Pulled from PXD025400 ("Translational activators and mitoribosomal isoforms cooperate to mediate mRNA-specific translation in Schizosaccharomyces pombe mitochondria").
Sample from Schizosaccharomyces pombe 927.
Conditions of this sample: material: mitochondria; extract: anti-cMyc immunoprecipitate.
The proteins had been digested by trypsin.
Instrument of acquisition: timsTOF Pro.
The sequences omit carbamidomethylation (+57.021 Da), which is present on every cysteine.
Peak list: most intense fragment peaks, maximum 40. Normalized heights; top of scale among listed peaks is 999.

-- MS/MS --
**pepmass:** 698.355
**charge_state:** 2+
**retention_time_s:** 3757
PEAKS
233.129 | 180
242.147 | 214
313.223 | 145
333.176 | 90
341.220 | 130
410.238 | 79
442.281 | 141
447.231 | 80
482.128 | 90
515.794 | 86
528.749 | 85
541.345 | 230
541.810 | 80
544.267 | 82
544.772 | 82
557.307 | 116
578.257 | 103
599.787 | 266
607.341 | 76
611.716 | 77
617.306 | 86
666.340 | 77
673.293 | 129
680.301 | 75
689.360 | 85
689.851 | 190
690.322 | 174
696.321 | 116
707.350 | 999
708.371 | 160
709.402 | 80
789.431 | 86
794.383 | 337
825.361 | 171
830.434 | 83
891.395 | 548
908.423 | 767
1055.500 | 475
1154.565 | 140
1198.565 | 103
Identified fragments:
b(3) 242.147
a(4) 313.223
b(4) 341.220
y(4) 447.231
b(7) 689.360
precursor-NH3^2+ 689.851
y(6)-NH3 690.322
y(6) 707.350
y(7) 794.383
y(8)-NH3 891.395
y(8) 908.423
y(9) 1055.500
y(10) 1154.565
Proposed sequence: GIAVFNSPYANSR
Chance of being right: 99%
Modified residues: none | Molecular formula: C62H94N18O19 | Explained intensity: 59% | Cleavages seen: 6 of 12 | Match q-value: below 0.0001 | Source protein: Putative D-3-phosphoglycerate dehydrogenase (SPCC364.07, P87228) | Organism: Schizosaccharomyces pombe | Measured neutral mass: 1394.695 Da | Residues the ladder does not order: G1-A3, P8-Y9, A10-R13